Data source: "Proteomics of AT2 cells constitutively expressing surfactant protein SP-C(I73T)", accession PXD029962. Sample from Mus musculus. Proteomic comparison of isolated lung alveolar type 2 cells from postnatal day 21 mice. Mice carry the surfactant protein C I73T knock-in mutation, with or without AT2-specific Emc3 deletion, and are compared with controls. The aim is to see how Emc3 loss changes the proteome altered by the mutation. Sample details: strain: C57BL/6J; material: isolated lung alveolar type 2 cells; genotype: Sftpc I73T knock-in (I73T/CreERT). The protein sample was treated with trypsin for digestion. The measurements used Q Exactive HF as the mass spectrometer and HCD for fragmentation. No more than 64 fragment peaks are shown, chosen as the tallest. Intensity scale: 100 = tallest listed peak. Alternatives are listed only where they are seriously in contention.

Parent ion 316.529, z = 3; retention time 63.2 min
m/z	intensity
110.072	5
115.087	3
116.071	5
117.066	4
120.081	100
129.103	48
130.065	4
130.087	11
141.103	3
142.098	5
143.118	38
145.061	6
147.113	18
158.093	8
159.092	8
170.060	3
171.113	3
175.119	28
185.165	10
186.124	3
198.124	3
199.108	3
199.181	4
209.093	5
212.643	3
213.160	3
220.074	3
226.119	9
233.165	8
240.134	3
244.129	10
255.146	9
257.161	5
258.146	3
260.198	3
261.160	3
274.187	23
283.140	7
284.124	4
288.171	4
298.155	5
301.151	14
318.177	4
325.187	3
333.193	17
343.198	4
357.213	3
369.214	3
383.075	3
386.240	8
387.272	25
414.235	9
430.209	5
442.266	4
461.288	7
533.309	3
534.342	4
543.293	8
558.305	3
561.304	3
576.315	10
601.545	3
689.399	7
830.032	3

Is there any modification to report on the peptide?
None to report.

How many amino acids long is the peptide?
8 amino acid residues.

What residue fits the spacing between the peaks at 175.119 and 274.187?
Peak-to-peak difference 99.068; matches valine (V), residue mass 99.068.

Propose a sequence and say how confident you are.
KGDIFLVR
Confidence: 99%

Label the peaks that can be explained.
imm(F) (120.08) | y1-NH3+ (158.09) | y1+ (175.12) | int LV-CO (185.17) | b2+ (186.12) | b4-NH3++ (199.11) | int LV (213.16) | int IF-CO (233.17) | y2-NH3+ (257.16) | int IF (261.16) | y2+ (274.19) | b3-H2O+ (283.14) | b3-NH3+ (284.12) | b3+ (301.15) | a4+ (386.24) | y3+ (387.27) | b4+ (414.24) | a5+ (533.31) | y4+ (534.34) | b5-H2O+ (543.29) | b5+ (561.30)

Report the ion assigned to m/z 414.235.
For m/z 414.235, the assignment is b4+: the first 4 residues (KGDI), charge 1+.

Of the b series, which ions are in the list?
b2, b3, b4 and b5.

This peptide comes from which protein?
Transitional endoplasmic reticulum ATPase (Vcp, Q01853), residues 148 to 155.